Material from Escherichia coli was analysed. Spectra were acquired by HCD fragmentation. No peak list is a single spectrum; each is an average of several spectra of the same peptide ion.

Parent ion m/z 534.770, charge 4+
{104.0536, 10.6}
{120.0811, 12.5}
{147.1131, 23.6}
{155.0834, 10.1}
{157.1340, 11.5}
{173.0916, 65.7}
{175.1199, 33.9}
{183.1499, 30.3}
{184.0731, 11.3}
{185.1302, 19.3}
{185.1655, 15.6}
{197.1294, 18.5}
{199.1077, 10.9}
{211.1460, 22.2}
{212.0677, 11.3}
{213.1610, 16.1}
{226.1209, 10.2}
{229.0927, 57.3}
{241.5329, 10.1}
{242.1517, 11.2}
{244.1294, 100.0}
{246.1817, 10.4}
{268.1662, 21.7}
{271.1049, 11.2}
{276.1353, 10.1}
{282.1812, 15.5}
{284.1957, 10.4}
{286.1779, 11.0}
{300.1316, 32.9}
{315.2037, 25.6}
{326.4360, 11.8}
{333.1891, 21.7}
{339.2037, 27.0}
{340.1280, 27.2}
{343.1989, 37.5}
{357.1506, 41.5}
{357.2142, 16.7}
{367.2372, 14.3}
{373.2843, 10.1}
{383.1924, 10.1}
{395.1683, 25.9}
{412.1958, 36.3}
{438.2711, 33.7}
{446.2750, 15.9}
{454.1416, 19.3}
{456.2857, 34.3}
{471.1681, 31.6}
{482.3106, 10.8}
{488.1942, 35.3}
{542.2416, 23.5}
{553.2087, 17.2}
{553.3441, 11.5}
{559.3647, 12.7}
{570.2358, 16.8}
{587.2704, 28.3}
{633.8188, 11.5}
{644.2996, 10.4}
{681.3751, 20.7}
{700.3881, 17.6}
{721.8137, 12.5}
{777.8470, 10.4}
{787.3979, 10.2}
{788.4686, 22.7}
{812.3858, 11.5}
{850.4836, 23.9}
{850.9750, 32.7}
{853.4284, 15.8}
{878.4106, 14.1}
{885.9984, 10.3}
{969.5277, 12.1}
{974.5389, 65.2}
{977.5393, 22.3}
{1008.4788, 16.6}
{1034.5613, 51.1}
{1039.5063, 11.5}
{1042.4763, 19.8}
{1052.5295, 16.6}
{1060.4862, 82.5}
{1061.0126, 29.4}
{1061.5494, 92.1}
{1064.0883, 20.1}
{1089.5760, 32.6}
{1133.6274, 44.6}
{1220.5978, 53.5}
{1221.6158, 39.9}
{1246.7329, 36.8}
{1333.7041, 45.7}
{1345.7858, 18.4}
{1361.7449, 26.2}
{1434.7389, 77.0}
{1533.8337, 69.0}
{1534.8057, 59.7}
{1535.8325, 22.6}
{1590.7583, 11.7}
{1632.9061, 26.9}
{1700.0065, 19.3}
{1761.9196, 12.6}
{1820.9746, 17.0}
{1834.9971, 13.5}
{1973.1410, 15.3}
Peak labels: 104.0536 [imm M]; 175.1199 [y(1)]; 212.0677 [b(2)-NH3]; 229.0927 [b(2)]; 268.1662 [internal-ATL-H2O]; 286.1779 [internal-ATL]; 300.1316 [b(3)]; 333.1891 [y(3)]; 340.1280 [b(4)-NH3]; 343.1989 [internal-GATL]; 357.1506 [b(4)]; 357.2142 [y(7)-H2O^2+]; 446.2750 [y(4)]; 471.1681 [b(5)-NH3]; 488.1942 [b(5)]; 559.3647 [y(5)]; 570.2358 [b(6)-NH3]; 587.2704 [b(6)]; 788.4686 [y(8)]; 974.5389 [y(9)]; 1089.5760 [y(10)]; 1761.9196 [y(16)-H2O]
Peptide: NNAGMVVTLM(+15.99)DWGATLLSAR
Chance of being right: 95%
Alternative assignments: nothing close
Chemical formula: C91H150N26O29S2; Bonds covered: 12 of 19; Protein: Aldose 1-epimerase (galM, P0A9C3)